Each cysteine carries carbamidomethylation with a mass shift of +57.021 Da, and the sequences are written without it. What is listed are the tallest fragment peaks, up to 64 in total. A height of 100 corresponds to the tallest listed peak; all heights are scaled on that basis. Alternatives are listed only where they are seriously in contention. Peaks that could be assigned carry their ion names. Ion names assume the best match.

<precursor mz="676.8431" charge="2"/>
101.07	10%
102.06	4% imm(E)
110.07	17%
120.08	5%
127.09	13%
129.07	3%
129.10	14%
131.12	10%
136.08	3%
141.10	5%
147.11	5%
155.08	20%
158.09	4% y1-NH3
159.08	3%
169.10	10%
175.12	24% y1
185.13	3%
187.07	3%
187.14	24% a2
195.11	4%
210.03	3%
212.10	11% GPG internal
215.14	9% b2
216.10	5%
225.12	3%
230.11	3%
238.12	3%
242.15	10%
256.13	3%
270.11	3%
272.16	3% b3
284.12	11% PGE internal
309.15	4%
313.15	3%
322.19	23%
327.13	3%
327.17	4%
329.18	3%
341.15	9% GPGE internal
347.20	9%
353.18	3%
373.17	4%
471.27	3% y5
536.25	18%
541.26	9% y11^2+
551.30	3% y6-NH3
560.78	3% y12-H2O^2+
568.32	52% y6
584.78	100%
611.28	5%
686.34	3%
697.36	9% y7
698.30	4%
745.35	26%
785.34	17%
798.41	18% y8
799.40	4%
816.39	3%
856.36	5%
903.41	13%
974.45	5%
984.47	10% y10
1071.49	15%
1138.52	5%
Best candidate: TLGPGETEPPAGAR - confident
Mods: none; Chemical formula: C57H93N17O21; Theoretical neutral mass: 1351.6732 Da; Bond coverage: 8 of 13; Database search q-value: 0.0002; Protein match: ShKT domain-containing protein (PANT1444_LOCUS17169, A0A7S0F485); Observed mass: 1351.672 Da; Order not fixed by the main ion series: T1-L2, G5-E6, P10-A13

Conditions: This sample is of Phaeocystis antarctica origin. Protease used: trypsin. Instrument = Q Exactive.